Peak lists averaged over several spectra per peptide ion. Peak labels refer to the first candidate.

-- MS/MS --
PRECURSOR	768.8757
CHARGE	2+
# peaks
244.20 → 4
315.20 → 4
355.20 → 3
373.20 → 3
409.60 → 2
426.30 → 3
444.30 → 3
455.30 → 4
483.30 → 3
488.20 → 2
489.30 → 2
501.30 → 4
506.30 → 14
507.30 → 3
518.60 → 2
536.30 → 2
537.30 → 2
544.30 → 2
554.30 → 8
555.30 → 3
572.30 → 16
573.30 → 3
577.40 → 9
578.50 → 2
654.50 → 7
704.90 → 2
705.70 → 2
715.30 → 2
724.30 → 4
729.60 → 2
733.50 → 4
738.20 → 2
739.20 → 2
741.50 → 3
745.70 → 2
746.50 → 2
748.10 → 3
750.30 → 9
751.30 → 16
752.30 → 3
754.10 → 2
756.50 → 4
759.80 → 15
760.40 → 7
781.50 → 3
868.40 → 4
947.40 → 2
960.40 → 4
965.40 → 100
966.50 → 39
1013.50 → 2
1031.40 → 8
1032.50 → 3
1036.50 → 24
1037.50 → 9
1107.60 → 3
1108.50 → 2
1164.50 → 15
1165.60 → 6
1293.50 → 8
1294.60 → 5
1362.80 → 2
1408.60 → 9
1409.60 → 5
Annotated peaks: y4 = 506.30, y5 +A = 577.40, y6 +F = 724.30, y7 +G = 781.50, y8 +S = 868.40, y9 +P = 965.40, y10 +A = 1036.50, y11 +A = 1107.60, y12 +G = 1164.50, y13 +E = 1293.50, y14 +D = 1408.60, y14^2 = 704.90, b2 +KD = 244.20, b3 +E = 373.20, b5 +GA = 501.30, b6 +A = 572.30, b10 = 960.40, b11 +A = 1031.40, y4-H2O = 488.20, y9-H2O = 947.40, b3-H2O = 355.20, b8-H2O = 738.20, b11-H2O = 1013.50, b6-H2O or y11^2 = 554.30, precursor-H2O^2 = 759.80, y4 M+1 = 507.30, b6 M+1 = 573.30, y5 M+1 = 578.50, y9 M+1 = 966.50, b11 M+1 = 1032.50, y10 M+1 = 1037.50, y11 M+1 = 1108.50, y12 M+1 = 1165.60, y13 M+1 = 1294.60, y14 M+1 = 1409.60
What it could be:
#1 KDEGAAPSGFAPSFR	99%
PTMs: none; Elemental formula: C68H101N19O22; Intensity explained: 77%; Organism: Schizosaccharomyces pombe; Residues the ladder does not order: P12-R15

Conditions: Taxon: Schizosaccharomyces pombe. Fragment ions were generated by CID. Low-resolution MS/MS; allow 0.5 m/z on fragment masses.